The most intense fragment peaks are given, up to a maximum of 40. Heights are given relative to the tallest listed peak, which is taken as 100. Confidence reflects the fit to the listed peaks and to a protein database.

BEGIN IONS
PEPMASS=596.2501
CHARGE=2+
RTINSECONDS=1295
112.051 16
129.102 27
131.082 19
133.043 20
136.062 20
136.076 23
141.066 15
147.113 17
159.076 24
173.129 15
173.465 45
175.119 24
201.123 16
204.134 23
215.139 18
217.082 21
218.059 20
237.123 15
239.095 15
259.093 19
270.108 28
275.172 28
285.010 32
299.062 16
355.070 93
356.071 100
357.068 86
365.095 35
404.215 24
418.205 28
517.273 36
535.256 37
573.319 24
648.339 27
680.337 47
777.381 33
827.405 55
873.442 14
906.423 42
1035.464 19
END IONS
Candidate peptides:
#1 C[Carbamidomethyl]GM[Oxidation]FYVNER (99%)
Mods: carbamidomethylation on C1 and oxidation on M3
Formula: C50H74N14O16S2
Calculated monoisotopic mass: 1190.4849 Da
Error: +0.7 ppm
Measured neutral mass: 1190.486 Da
Residues the ladder does not order: C1-G2, N7-E8
Marked peaks:
- y1, 175.119
- y3, 418.205
- y4, 517.273
- y5, 680.337
- y6, 827.405
- b2, 218.059
- b3, 365.095
- a1, 133.043
- Imm-Y, 136.076

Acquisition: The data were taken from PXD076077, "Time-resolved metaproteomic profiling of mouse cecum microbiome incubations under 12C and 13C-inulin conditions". Cecal microbial cells incubated anaerobically at 37 °C in 10-fold diluted Gifu medium with 4 g/l inulin or U-13C-inulin; proteins trypsin-digested; label-free DDA LC-MS/MS on Orbitrap Fusion. Proteins were subjected to digestion with trypsin. Instrument: Orbitrap Fusion (fragmentation by HCD).